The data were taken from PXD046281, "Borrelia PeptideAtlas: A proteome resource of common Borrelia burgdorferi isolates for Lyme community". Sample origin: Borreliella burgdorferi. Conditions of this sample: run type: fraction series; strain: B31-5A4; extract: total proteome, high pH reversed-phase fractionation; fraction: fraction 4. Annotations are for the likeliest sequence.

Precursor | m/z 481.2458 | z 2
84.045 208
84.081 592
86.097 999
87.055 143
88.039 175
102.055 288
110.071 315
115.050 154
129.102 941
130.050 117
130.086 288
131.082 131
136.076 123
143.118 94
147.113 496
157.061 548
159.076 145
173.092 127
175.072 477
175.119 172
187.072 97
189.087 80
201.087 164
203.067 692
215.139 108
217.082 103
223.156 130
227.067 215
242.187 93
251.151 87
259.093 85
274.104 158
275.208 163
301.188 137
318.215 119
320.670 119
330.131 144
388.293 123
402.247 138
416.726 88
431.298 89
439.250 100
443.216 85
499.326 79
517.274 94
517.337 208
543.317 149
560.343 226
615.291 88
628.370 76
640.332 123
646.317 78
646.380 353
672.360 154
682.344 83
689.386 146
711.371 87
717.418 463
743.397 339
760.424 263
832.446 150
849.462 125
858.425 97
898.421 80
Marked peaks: 84.045 imm E-H2O | 84.081 imm K-NH3 | 86.097 imm L/I | 88.039 imm D | 102.055 a(1) | 129.102 y(1)-H2O | 130.050 b(1) | 130.086 y(1)-NH3 | 147.113 y(1) | 217.082 a(2) | 227.067 b(2)-H2O | 275.208 y(2) | 330.131 internal AEE | 388.293 y(3) | 416.726 y(7)^2 | 443.216 internal AEEL | 499.326 y(4)-H2O | 517.337 y(4) | 628.370 y(5)-H2O | 646.380 y(5) | 717.418 y(6) | 832.446 y(7)
Peptide candidates:
#1 [+42.0106]-SDAEELKK, 0.99
PTMs: acetylation on the N-terminus
Monoisotopic mass: 960.4764 Da
Error: +0.7 ppm
Share of listed intensity explained: 48%
Measured neutral mass: 960.477 Da
Residues whose order the peaks leave open: none